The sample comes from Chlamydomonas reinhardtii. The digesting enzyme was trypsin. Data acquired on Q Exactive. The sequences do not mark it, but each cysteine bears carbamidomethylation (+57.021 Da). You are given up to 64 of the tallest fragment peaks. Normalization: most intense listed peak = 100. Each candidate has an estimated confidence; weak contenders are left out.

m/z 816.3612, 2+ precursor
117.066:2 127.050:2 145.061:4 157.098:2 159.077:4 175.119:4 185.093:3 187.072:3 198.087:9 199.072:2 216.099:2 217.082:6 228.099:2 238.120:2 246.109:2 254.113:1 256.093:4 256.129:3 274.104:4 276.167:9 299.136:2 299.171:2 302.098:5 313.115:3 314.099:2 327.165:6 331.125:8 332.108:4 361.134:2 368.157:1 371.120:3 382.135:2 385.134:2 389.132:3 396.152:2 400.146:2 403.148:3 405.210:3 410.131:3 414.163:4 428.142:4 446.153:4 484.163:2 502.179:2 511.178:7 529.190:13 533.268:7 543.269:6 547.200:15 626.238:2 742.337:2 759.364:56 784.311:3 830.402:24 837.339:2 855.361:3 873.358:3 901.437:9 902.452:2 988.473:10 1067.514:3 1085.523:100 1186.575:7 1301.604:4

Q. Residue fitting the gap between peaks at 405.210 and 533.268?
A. The spacing comes out at 128.058. That corresponds to glutamine (Q), residue mass 128.059.

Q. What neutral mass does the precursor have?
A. Applying (m/z − 1.00728) × 2 yields 1630.708 Da.

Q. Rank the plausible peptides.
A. GSADDTPSAAPEQETR
Est. probability: 99%
Alternative assignments: -

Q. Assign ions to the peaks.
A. {"a2": 117.066, "b2-H2O": 127.050, "b2": 145.061, "int PS-CO": 157.098, "int SA": 159.077, "y1": 175.119, "int PS": 185.093, "int AD": 187.072, "b3-H2O": 198.087, "int DT-H2O": 199.072, "b3": 216.099, "int DT": 217.082, "int PSA-H2O": 238.120, "int SAD-H2O": 256.093, "int PSA": 256.129, "int SAD": 274.104, "y2": 276.167, "int ADD": 302.098, "b4-H2O": 313.115, "int DDT-H2O": 314.099, "int PSAA": 327.165, "b4": 331.125, "int DDT": 332.108, "int SADD": 389.132, "int ADDT": 403.148, "y3": 405.210, "b5-H2O": 428.142, "b5": 446.153, "b6-H2O": 529.190, "y4": 533.268, "y10 2+": 543.269, "b6": 547.200, "b7-H2O": 626.238, "y6-NH3": 742.337, "y6": 759.364, "b9-H2O": 784.311, "y7": 830.402, "b10": 873.358, "y8": 901.437, "y9": 988.473, "y10-H2O": 1067.514, "y10": 1085.523, "y11": 1186.575, "y12": 1301.604}